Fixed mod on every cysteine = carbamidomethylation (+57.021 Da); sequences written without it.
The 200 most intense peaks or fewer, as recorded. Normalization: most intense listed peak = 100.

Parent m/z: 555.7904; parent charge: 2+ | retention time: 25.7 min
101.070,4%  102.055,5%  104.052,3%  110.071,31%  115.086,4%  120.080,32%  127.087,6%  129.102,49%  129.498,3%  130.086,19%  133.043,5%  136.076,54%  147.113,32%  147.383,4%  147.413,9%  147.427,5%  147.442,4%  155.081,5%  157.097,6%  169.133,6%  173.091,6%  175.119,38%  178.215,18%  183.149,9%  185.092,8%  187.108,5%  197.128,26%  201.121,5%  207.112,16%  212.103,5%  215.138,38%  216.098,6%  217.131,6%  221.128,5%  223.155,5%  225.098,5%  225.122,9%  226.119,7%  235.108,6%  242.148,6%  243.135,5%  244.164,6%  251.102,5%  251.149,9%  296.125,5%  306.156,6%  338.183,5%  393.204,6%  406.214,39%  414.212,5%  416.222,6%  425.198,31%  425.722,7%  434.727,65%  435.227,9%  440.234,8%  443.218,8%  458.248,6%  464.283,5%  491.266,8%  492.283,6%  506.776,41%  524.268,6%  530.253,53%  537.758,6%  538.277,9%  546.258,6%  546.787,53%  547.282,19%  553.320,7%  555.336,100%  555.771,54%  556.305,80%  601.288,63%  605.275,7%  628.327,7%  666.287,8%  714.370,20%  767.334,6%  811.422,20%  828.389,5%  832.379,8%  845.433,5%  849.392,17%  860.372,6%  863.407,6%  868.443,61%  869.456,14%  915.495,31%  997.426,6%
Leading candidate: ELGPLASHMR - high
Formula: C47H79N15O14S; Mass error: +1.0 ppm; Explained intensity: 40%; Bond coverage: 9 of 9; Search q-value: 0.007; Observed mass: 1109.566 Da
Assigned peaks: 175.119 y1 +R; 306.156 y2 +M; 443.218 y3 +H; 530.253 y4 +S; 601.288 y5 +A; 714.370 y6 +L; 811.422 y7 +P; 406.214 y7++; 868.443 y8 +G; 434.727 y8++; 491.266 y9++ +L; 243.135 b2 +EL; 425.722 y8-H2O++; 225.122 b2-H2O; 492.283 b5-H2O; 102.055 a1; 215.138 a2; 546.787 precursor-H2O++; 127.087 int GP-CO; 155.081 int GP; 225.098 int SH; 104.052 imm(M); 110.071 imm(H); 435.227 y8++ isotope; 547.282 precursor-H2O++ isotope; 869.456 y8 isotope

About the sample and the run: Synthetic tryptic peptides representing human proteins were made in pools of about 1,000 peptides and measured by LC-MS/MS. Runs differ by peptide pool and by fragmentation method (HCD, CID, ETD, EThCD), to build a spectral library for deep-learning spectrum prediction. Recorded for this sample: run type: standard; material: synthetic tryptic peptide pool. The fragmentation method was HCD, and the measurements were made on Orbitrap Fusion ETD. Material: synthetic peptides.